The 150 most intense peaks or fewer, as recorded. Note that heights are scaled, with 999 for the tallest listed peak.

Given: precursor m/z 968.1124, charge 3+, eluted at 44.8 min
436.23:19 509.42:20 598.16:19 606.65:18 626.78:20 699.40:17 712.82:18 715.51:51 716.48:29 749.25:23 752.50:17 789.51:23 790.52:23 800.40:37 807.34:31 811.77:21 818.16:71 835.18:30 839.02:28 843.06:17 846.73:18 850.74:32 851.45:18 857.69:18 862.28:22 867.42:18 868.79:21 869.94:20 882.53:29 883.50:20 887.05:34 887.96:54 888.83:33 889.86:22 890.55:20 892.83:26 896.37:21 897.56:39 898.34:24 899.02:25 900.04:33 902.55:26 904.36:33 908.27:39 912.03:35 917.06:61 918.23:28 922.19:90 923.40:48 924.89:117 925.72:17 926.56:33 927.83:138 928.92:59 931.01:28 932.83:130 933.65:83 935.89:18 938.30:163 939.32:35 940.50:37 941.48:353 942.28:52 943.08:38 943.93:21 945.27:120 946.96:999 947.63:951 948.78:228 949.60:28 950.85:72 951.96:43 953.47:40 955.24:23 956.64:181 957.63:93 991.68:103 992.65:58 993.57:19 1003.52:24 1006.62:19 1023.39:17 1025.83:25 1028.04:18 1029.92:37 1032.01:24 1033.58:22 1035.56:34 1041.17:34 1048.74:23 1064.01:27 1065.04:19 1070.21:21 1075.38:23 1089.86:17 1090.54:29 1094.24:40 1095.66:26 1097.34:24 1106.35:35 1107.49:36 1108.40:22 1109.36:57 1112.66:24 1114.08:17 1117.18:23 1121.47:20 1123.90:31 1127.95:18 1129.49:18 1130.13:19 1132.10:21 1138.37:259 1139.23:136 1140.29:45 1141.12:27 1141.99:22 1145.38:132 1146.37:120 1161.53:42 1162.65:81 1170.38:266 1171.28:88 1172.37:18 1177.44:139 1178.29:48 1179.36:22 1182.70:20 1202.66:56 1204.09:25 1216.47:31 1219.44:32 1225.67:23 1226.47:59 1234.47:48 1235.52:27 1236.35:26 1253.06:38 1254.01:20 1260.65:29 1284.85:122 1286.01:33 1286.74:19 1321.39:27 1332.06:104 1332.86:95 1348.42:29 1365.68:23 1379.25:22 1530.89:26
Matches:
* C[Propionamide]C[Carbamidomethyl]TKPESERM[Oxidation]PC[Carbamidomethyl]TEDYLSLILNR - 0.90
PTMs: propionamide on C1, carbamidomethylation on C2, oxidation on M10 and carbamidomethylation on C12; Theoretical neutral mass: 2901.3129 Da; Error: +0.8 ppm; Bonds covered: 6 of 22; Organism: Bos taurus
Annotated peaks: 715.51 = y6+; 716.48 = y6+ 13C; 947.63 = b15-H2O++; 956.64 = b15++; 991.68 = y8+; 992.65 = y8+ 13C; 1138.37 = b18++; 1145.38 = b9-NH3+; 1146.37 = b9-NH3+ 13C; 1162.65 = b9+; 1170.38 = y19++; 1284.85 = y21++

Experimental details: Sample species: Staphylococcus aureus. Recorded for this sample: genotype: srtA deletion; treatment: albumin bait; extract: albumin pull-down. Digestion protease: trypsin. Instrument: LTQ Orbitrap Elite, CID. Fragments were measured at unit resolution, so match them within 0.5 m/z.